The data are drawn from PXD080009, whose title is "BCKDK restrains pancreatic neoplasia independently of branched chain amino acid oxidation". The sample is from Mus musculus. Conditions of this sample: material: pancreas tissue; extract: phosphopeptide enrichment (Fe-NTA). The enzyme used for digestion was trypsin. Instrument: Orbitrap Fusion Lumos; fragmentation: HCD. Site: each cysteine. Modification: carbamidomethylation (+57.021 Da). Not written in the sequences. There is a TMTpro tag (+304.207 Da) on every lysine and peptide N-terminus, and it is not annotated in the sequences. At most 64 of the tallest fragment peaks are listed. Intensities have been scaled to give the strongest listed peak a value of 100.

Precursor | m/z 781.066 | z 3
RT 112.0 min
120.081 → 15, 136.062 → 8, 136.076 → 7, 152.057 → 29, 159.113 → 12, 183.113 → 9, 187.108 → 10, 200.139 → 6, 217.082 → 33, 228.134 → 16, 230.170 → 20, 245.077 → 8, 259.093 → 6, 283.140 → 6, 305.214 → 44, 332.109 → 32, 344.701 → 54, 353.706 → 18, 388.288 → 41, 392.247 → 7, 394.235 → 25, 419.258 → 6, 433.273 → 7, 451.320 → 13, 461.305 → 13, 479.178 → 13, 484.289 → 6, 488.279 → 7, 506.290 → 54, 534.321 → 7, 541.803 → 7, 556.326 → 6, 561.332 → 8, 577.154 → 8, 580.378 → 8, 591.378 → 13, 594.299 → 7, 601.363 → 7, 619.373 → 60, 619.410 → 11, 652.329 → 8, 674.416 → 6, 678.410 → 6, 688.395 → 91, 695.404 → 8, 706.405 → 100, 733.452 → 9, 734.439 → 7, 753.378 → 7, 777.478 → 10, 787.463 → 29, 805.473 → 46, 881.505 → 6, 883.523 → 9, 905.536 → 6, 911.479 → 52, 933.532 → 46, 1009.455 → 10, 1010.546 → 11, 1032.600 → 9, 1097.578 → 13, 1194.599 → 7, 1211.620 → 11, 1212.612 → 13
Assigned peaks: y4 = 577.154; y5 = 1009.455; b2 = 419.258; b3 = 506.290; b4 = 619.373; b5 = 706.405; b6 = 805.473; b7 = 933.532; b8 = 1032.600; b15^2+ = 1097.578; y2-98 = 217.082; y3-98 = 332.109; y4-98 = 479.178; y5-98 = 911.479; y6-98 = 1010.546; y8-98 = 1211.620; b3-18 = 488.279; b4-18 = 601.363; b5-18 = 688.395; b6-18 = 787.463; a4 = 591.378; a5 = 678.410; a6 = 777.478; a7 = 905.536; SV-28 internal = 159.113; SV internal = 187.108; VQ-28 internal = 200.139; VQ internal = 228.134; KF internal = 580.378; SVK internal = 619.410; KFD internal = 695.404; NSVK internal = 733.452; Imm-F = 120.081; whole tag = 305.214
Best hit: GGSISVQVNSVKFDS[Phospho]E
Assignment confidence: 0.99
Mods: phosphorylation on S15
Formula: C86[13C]14H164N21[15N]4O36P
Monoisotopic mass: 2340.1860 Da
Explained intensity: 68%
Protein match: Nucleolar and coiled-body phosphoprotein 1 (Nolc1, E9Q5C9)
Organism: Mus musculus